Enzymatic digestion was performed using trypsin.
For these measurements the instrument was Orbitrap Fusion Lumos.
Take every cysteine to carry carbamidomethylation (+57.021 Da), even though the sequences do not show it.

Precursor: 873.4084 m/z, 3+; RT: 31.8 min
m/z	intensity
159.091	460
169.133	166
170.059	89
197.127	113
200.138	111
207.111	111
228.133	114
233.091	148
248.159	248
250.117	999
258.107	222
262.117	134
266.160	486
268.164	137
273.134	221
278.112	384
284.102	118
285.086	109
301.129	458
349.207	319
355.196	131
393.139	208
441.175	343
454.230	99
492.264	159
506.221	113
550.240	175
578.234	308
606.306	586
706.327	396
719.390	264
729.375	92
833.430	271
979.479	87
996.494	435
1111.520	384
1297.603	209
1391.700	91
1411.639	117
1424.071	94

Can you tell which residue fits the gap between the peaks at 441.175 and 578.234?
The spacing of 137.059 matches histidine (H), whose residue mass is 137.059.

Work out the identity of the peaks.
248.159 y2, 349.207 y3, 492.264 y4, 606.306 y5, 719.390 y6, 833.430 y7, 996.494 y8, 1111.520 y9, 1297.603 y10, 1411.639 y11, 278.112 b2, 441.175 b3, 578.234 b4, 706.327 b5, 250.117 a2, 550.240 a4, 169.133 PV-CO internal, 197.127 PV internal, 200.138 NI-CO internal, 228.133 NI internal, 258.107 NE(me) internal, 262.117 FN internal, 266.160 HK internal, 268.164 PVA internal, 273.134 YH-CO internal, 301.129 YH internal, 355.196 PVAS internal, 393.139 DYN internal, 506.221 DYNI internal, 159.091 imm(W)

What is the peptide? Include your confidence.
NYYHKPVASFNWDYNINE(me)TTK
ID confidence: 0.90

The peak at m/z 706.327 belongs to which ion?
Assignment for m/z 706.327: b5, i.e. the first 5 residues (NYYHK), charge 1+.

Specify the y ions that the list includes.
y2, y3, y4, y5, y6, y7, y8, y9, y10 and y11.